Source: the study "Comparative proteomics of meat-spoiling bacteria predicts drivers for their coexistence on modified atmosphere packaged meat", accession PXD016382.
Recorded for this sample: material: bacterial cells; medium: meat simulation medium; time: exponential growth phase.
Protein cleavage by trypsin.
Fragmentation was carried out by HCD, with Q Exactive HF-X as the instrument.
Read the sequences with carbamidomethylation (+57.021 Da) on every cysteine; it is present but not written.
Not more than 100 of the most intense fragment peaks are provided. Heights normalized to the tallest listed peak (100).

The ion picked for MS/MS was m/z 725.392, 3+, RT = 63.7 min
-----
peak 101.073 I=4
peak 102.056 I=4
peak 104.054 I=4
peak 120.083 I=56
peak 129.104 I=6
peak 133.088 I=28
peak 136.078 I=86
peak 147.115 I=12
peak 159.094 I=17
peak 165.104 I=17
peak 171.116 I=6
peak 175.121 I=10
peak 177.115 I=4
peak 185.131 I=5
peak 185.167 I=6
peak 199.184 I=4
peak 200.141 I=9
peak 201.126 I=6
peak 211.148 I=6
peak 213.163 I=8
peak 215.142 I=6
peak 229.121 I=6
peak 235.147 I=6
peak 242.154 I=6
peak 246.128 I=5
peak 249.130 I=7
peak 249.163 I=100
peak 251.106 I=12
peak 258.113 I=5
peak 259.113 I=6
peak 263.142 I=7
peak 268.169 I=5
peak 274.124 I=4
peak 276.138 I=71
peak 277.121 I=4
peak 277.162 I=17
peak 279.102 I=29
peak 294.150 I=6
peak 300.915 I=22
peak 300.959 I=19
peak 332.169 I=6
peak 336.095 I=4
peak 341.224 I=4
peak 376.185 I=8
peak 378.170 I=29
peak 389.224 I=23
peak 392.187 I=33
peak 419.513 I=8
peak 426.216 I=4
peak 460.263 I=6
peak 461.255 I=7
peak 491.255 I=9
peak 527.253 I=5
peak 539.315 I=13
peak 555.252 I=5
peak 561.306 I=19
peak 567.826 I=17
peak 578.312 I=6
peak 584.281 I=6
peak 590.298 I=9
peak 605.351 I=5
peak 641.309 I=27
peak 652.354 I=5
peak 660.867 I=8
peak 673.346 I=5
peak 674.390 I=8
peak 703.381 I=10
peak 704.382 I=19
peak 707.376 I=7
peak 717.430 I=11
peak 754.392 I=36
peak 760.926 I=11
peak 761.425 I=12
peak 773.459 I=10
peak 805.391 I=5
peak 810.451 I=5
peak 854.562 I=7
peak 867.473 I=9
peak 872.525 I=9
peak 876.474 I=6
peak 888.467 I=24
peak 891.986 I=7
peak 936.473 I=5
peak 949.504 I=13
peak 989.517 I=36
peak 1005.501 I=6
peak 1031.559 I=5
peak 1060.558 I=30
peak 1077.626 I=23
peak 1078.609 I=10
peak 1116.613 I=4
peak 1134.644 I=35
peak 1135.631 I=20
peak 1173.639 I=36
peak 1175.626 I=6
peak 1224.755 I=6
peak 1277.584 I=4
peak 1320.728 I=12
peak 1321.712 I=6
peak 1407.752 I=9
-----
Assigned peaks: 147.115 = y1; 376.185 = y3; 584.281 = y5; 641.309 = y6; 754.392 = y7; 867.473 = y8; 1077.626 = y10; 539.315 = y10 2+; 1134.644 = y11; 567.826 = y11 2+; 1320.728 = y12; 660.867 = y12 2+; 1407.752 = y13; 704.382 = y13 2+; 760.926 = y14 2+; 810.451 = y15 2+; 891.986 = y16 2+; 949.504 = y17 2+; 277.162 = b2; 392.187 = b3; 555.252 = b4; 129.104 = y1-H2O; 1116.613 = y11-H2O; 652.354 = y12-NH3 2+; 249.163 = a2; 171.116 = internal LG; 185.167 = internal VL-CO; 201.126 = internal LS; 211.148 = internal PL; 213.163 = internal VL; 229.121 = internal ID; 235.147 = internal YV-CO; 246.128 = internal SW-CO; 251.106 = internal DY-CO; 263.142 = internal YV; 268.169 = internal GPL; 274.124 = internal SW; 279.102 = internal DY; 378.170 = internal DYV; 491.255 = internal IDYV; 136.078 = immonium Y; 159.094 = immonium W; 761.425 = y14 2+ M+1
Suggested sequence: YIDYVLSWGPLILGHANDK - 99%
Modifications: none; Molecular formula: C103H152N24O28; Bond coverage: 14 of 18; Order taken from the database: Y1-I2, P10-L11, H15-A16, N17-D18